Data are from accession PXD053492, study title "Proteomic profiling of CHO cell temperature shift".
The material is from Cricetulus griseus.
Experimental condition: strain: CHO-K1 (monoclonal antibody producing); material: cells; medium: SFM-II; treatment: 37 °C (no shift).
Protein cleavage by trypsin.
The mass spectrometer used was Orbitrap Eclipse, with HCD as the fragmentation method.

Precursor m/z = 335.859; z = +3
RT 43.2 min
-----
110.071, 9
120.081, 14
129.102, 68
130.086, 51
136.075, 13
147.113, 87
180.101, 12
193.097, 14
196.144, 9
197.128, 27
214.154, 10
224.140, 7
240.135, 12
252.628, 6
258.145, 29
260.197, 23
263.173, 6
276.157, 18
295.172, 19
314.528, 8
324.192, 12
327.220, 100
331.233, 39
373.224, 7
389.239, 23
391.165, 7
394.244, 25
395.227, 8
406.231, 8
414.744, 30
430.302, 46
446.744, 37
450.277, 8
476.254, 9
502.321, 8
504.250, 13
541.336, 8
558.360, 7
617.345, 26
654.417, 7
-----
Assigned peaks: 147.113 y1 | 276.157 y2 | 389.239 y3 | 502.321 y4 | 373.224 y6(2+) | 446.744 y7(2+) | 504.250 b4 | 252.628 b4(2+) | 129.102 y1-18 | 130.086 y1-17 | 258.145 y2-18 | 414.744 y7-64(2+) | 197.128 b2-64 | 476.254 a4 | 314.528 precursor-64(3+) | 391.165 M(+15.99)KD internal
Proposed peptides:
- IM(+15.99)KDILEK (prob. 99%)
Mods: oxidation on M2; Elemental formula: C44H80N10O14S; Theoretical neutral mass: 1004.5576 Da; Bonds covered: 6 of 7; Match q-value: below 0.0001; Stretches of unproven order: K3-D4